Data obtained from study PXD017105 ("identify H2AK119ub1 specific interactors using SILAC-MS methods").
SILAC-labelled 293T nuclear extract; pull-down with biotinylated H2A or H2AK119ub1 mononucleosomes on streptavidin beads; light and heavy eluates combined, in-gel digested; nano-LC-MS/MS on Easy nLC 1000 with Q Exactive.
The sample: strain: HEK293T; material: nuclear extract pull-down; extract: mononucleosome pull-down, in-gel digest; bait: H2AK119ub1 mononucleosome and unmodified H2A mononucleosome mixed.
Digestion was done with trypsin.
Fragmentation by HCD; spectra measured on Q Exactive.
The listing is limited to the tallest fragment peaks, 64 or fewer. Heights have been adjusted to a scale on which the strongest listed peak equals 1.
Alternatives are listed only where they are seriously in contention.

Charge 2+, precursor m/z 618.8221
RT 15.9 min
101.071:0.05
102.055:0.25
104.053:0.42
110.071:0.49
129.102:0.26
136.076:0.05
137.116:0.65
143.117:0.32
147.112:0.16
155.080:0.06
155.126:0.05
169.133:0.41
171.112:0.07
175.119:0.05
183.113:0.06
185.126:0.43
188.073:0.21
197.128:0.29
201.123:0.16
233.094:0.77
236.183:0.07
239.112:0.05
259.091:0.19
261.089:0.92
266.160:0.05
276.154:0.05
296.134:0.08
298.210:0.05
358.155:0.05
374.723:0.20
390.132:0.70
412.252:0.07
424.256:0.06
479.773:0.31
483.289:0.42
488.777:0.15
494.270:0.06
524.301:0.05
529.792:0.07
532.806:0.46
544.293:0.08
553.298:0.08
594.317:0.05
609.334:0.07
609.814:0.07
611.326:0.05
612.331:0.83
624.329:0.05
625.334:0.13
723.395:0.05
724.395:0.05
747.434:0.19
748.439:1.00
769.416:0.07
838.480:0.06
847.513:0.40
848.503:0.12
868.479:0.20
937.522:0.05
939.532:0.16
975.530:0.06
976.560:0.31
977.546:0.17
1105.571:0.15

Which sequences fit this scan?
{"MEEVK(+8)EANIR(+10)": 0.99}

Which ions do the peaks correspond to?
748.44 y6+, 261.09 b2+, 612.33 y5+, 233.09 a2+, 390.13 b3+, 185.13 y1+, 104.05 immonium M, 483.29 y4+, 847.51 y7+, 479.77 y8-H2O++, 102.06 immonium E, 374.72 y6++, 259.09 internal EE, 488.78 y8++, 553.30 y9++, 544.29 y9-H2O++, 412.25 y3+, 609.81 precursor-H2O++, 236.18 internal VK(+8), 424.26 y7++, 494.27 internal EEVK(+8), 298.21 y2+, 266.16 internal K(+8)E, 594.32 y5-H2O+

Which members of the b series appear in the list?
b2 and b3.

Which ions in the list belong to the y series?
y1, y2, y3, y4, y5, y6, y7, y8 and y9.

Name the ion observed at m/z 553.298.
Identity of m/z 553.298: y9++ - the last 9 residues (EEVKEANIR), charge 2+.

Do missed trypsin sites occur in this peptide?
No.